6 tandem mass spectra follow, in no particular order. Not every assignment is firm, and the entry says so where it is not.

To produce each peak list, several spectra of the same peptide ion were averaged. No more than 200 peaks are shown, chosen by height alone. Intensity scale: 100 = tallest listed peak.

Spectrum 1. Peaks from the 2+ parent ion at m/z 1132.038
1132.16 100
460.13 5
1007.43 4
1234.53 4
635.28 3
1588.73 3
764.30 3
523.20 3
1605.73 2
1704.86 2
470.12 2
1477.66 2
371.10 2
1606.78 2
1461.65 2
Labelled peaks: {"635.28": "y6", "764.30": "y7 +E", "1007.43": "y9 +DK", "1234.53": "y11 +NI", "1477.66": "y13 +QD", "1605.73": "y14 +Q", "1704.86": "y15 +V", "460.13": "b5", "1588.73": "y14-NH3", "1606.78": "y14 M+1"}
Peptide matches: {"ATADTVVQQDNIDKENDSATK": "high, 90%"}
Mods: none
Share of listed intensity explained: 22%

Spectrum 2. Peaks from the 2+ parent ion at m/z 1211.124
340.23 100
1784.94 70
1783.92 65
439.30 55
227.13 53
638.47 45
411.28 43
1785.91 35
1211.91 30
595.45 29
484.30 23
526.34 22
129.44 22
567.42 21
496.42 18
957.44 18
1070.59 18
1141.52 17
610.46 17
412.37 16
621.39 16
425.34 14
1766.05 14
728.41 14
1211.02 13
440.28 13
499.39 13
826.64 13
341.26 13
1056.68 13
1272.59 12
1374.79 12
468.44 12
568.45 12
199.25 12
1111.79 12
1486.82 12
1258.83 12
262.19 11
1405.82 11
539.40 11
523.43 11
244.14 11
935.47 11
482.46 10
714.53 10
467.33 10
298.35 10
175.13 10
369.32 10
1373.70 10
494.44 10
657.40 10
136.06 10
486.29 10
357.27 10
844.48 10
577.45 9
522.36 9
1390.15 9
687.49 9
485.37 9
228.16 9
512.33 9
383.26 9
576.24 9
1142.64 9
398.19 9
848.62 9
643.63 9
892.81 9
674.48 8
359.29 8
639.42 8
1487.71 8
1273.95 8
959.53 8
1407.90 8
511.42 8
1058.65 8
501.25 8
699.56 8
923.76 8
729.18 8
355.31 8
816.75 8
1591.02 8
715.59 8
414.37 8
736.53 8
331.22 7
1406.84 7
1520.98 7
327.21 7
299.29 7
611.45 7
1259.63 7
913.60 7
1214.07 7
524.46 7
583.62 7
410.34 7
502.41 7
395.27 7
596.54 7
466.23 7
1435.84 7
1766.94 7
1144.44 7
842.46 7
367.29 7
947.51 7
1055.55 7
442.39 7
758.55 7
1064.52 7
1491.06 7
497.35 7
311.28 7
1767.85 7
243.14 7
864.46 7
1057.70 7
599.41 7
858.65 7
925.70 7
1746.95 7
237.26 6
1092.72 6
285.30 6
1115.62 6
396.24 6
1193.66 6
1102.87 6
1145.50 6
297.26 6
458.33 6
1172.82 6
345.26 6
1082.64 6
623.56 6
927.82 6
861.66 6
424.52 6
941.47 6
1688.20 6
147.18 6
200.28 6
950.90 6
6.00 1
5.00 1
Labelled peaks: {"147.18": "y1 +K", "262.19": "y2 +D", "425.34": "y3 +Y", "526.34": "y4 +T", "657.40": "y5 +M", "728.41": "y6 +A", "957.44": "y8 +ND", "1070.59": "y9 +L", "1141.52": "y10 +A", "1272.59": "y11 +M", "1373.70": "y12 +T", "687.49": "y12^2+", "1486.82": "y13 +L", "1783.92": "y16 +PSL", "892.81": "y16^2+", "1111.79": "y20^2+", "297.26": "b3 +AKP", "539.40": "b5 +EL", "638.47": "b6 +V", "244.14": "y2-H2O", "522.36": "b5-NH3", "621.39": "b6-NH3", "1746.95": "b17-H2O", "511.42": "a5", "610.46": "a6", "136.06": "imm Y", "639.42": "b6 M+1", "1142.64": "y10 M+1", "1487.71": "y13 M+1", "1784.94": "y16 M+1"}
Peptide matches: {"AKPELVPSLLTMALNDAMTYDK": "very high, 99%"}
Mods: none
Share of listed intensity explained: 27%

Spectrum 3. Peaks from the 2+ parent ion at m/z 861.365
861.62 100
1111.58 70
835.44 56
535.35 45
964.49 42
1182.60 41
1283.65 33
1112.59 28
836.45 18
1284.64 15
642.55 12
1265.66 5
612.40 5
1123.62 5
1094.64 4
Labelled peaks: {"535.35": "y5", "835.44": "y7 +YH", "964.49": "y8 +E", "1111.58": "y9 +F", "1182.60": "y10 +A", "1283.65": "y11 +T", "642.55": "y11^2+", "1094.64": "y9-NH3", "1265.66": "y11-H2O", "836.45": "y7 M+1", "1112.59": "y9 M+1", "1284.64": "y11 M+1"}
Peptide matches: {"AYGM(ox)TAFEYHGTDSR": "high, 90%"}
Mods: oxidation on M4
Share of listed intensity explained: 77%

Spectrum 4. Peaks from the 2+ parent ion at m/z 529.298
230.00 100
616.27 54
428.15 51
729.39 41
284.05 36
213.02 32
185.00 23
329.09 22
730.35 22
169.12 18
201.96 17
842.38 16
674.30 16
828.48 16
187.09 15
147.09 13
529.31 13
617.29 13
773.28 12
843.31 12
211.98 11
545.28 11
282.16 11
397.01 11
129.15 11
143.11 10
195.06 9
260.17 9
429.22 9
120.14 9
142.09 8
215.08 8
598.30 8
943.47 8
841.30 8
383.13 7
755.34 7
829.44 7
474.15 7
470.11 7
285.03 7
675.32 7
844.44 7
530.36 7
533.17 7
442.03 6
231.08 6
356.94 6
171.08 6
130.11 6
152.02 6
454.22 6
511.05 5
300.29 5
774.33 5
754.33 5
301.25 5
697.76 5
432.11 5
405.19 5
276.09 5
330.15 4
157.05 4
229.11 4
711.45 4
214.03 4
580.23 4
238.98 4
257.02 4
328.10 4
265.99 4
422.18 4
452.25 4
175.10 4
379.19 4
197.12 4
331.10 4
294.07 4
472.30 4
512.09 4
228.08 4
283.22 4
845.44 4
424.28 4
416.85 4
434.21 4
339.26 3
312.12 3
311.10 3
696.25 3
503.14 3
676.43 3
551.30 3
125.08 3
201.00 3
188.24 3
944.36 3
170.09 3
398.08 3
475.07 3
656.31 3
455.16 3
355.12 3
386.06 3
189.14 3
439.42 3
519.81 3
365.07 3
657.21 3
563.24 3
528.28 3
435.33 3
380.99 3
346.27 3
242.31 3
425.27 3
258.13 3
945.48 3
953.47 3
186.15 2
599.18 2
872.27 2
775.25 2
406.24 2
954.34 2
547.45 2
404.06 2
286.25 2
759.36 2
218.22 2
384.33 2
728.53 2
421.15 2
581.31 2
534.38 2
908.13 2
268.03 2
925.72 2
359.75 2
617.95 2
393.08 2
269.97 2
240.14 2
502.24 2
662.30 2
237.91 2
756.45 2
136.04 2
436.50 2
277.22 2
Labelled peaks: {"147.09": "y1 +K", "260.17": "y2 +I", "428.15": "y4 +PA", "616.27": "y6 +ST", "729.39": "y7 +I", "828.48": "y8 +V", "230.00": "b2 +DN", "329.09": "b3 +V", "129.15": "y1-H2O", "598.30": "y6-H2O", "211.98": "b2-H2O", "213.02": "b2-NH3", "311.10": "b3-H2O", "312.12": "b3-NH3", "201.96": "a2", "429.22": "y4 M+1", "599.18": "y6-H2O M+1", "617.29": "y6 M+1", "730.35": "y7 M+1", "829.44": "y8 M+1"}
Peptide matches: {"DNVISTPAIK": "very high, 99%"}
Mods: none
Share of listed intensity explained: 40%

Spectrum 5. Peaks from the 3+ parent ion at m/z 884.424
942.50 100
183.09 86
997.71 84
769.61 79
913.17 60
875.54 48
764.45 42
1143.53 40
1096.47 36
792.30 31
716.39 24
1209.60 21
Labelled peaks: {"913.17": "y17^2+", "997.71": "y19^2+ +LG", "875.54": "y16-H2O^2+", "1096.47": "b11-NH3", "769.61": "y22^3+ or y14^2+"}
Peptide matches: {"ESQ(deam)TPLLGGDNPELHPSDFSGVTPR": "low, 55%", "something unlisted": "low, 45%"}

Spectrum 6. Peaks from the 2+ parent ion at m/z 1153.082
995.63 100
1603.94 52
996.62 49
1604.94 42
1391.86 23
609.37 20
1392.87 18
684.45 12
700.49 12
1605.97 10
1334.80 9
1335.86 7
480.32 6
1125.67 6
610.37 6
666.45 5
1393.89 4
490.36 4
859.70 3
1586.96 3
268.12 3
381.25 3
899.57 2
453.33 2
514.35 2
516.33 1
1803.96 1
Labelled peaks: {"490.36": "y4", "700.49": "y6 +PL", "995.63": "y9 +PPT", "1334.80": "y12 +PIE", "1391.86": "y13 +G", "1603.94": "y15 +PD", "1803.96": "y17 +SL", "1586.96": "y15-NH3", "268.12": "b3-H2O", "684.45": "b7-H2O", "996.62": "y9 M+1", "1335.86": "y12 M+1", "1392.87": "y13 M+1", "1604.94": "y15 M+1"}
Peptide matches: {"DVADTSLPDGPIEPPTPLSEVR": "high, 90%"}
Mods: none
Share of listed intensity explained: 83%

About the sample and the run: The sample material stems from Zea mays. MS/MS fragmentation: HCD. The fragment scans are low resolution (about ±0.5 m/z).